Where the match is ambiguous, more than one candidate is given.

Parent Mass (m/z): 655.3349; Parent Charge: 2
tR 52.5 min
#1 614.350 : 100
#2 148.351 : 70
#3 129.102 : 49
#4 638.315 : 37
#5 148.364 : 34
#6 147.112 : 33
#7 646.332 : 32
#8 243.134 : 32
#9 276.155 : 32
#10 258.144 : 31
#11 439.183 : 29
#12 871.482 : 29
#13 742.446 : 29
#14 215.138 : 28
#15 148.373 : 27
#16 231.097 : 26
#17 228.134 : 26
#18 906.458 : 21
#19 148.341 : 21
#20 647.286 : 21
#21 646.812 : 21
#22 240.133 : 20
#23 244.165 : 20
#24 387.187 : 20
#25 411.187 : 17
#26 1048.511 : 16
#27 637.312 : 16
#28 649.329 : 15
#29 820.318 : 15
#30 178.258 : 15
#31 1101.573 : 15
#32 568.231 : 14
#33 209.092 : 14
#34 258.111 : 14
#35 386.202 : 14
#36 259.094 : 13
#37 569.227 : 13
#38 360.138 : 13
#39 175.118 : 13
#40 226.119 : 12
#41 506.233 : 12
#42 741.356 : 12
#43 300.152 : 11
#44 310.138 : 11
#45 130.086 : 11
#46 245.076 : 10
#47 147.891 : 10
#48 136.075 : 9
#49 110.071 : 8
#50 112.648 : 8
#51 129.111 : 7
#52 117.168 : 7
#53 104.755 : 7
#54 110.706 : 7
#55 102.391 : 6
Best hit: (pyro)-QPTEEKPIQEK, probability 0.99
Calculated monoisotopic mass: 1308.6561 Da
Error: -0.7 ppm
Bonds covered: 8 of 10
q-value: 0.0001
Measured neutral mass: 1308.655 Da
Residues whose order the peaks leave open: Q1-P2, P7-I8
Fragment annotation:
y1-H2O 129.102
y1-NH3 130.086
y1 147.112
b2 209.092
y2-H2O 258.144
y2 276.155
b3 310.138
TEE internal 360.138
y3-H2O 386.202
y3-NH3 387.187
a4 411.187
b4 439.183
b5 568.231
y5 614.350
parent-H2O²⁺ 646.332
parent-NH3²⁺ 646.812
y6 742.446
y7 871.482
b8 906.458
y9 1101.573

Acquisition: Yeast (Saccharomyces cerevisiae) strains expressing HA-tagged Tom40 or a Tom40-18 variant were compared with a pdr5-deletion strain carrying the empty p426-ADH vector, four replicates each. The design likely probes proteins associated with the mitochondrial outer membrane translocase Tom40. Recorded for this sample: organism: Saccharomyces cerevisiae. Peptides were generated by digestion with trypsin. These are HCD spectra.